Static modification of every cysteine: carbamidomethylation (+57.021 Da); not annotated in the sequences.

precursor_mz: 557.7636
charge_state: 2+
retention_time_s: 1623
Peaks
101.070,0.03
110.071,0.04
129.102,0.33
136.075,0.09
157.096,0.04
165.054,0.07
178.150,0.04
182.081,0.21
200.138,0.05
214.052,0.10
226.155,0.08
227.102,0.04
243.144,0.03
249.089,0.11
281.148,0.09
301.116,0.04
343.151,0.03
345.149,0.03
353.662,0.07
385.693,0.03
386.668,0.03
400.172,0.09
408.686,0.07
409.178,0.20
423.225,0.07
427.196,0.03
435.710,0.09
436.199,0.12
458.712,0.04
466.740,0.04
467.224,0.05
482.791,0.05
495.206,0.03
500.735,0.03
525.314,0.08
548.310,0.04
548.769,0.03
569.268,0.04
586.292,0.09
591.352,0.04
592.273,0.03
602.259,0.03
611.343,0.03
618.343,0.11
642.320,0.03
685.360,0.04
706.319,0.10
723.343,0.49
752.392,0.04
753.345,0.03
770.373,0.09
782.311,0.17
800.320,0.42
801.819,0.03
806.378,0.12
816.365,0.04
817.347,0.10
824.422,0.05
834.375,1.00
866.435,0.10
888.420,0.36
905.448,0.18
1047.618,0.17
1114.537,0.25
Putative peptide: TM[Oxidation]NKTNQVY
P(correct): 99%
Modifications: oxidation on M2; Chemical formula: C46H75N13O17S; Precursor mass error: +0.2 ppm; Explained intensity: 39%; Measured neutral mass: 1113.513 Da
Assignments: {"immonium Q": 101.070, "immonium Y": 136.075, "y1": 182.081, "b2": 249.089, "y2": 281.148, "b6-NH3^2": 345.149, "b6^2": 353.662, "b7-H2O^2": 408.686, "b7-NH3^2": 409.178, "b8-NH3^2": 458.712, "b8^2": 467.224, "b5": 592.273, "b6-CH4SO": 642.320, "b6": 706.319, "y6": 752.392, "b7-CH4SO": 770.373, "a7": 806.378, "b7-H2O": 816.365, "b7-NH3": 817.347, "b7": 834.375, "y7": 866.435}

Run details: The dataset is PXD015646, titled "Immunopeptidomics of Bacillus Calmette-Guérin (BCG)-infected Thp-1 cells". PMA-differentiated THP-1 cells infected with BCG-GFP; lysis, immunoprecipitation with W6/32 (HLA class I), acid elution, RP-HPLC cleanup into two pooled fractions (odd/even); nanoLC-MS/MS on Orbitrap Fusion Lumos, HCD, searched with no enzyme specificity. Sample details: organism: Homo sapiens infected with Mycobacterium bovis BCG; strain: THP-1; material: macrophage-like cells (PMA-differentiated); treatment: infection with BCG-GFP; extract: HLA class I-bound peptides (W6/32 immunoprecipitation); fraction: pooled odd HPLC fractions. Prep note: protease digestion skipped. Analysis was carried out on Orbitrap Fusion Lumos.